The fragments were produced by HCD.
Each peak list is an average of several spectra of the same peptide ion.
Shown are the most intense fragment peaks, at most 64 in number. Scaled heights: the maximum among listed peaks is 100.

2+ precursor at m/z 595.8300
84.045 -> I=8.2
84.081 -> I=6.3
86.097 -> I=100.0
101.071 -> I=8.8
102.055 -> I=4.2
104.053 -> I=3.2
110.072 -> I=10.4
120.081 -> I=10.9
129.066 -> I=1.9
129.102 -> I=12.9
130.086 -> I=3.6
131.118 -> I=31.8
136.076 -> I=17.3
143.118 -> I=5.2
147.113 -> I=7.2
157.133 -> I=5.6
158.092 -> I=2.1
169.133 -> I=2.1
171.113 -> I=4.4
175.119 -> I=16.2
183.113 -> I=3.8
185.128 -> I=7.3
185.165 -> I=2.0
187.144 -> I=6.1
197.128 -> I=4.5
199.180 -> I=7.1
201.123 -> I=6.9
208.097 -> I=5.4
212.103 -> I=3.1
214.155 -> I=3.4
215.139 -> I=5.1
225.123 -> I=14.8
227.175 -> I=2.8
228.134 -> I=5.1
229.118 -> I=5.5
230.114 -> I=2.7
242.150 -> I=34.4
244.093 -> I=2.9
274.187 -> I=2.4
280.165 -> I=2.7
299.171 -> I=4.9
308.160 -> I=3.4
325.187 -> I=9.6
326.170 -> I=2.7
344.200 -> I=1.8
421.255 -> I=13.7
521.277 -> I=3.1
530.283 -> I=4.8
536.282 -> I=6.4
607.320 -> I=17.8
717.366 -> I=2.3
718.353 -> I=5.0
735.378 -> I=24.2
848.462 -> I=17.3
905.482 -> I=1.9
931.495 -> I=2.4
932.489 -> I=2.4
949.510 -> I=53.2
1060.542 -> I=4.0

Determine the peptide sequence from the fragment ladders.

For the precursor at m/z 595.8300 in charge state 2+, the neutral mass is 1189.645 Da.

y series (read from the C-terminus; start 19.018, water plus a proton):
y1 175.119: +156.101 = R
y2 274.187: +99.068 = V
y3 421.255: +147.068 = F
y4 536.282: +115.027 = D
y5 607.320: +71.038 = A
y6 735.378: +128.058 = Q
y7 848.462: +113.084 = L/I
y8 949.510: +101.048 = T
Between the last y ion and the whole peptide (MH+): 241.14 = tentatively L/I + Q, order unknown

These steps get as far as <gap 241.14>TLQADFVR, leaving the gaps open. I and L are not distinguished.

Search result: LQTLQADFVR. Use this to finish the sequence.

- LQ: calculated 241.143, observed 241.14
The peptide's calculated mass is 1189.646 Da.

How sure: 99%
Matched peaks:
84.045,immonium Q-NH3
86.097,immonium L/I
101.071,immonium Q
120.081,immonium F
158.092,y1-NH3
175.119,y1
187.144,TL-CO internal
197.128,TL-H2O internal
212.103,QT-H2O internal
214.155,a2
215.139,TL internal
225.123,b2-NH3
230.114,QT internal
242.150,b2
274.187,y2
325.187,b3-H2O
326.170,b3-NH3
421.255,y3
530.283,y9-H2O²⁺
536.282,y4
607.320,y5
717.366,y6-H2O
718.353,y6-NH3
735.378,y6
848.462,y7
931.495,y8-H2O
932.489,y8-NH3
949.510,y8
1060.542,y9-NH3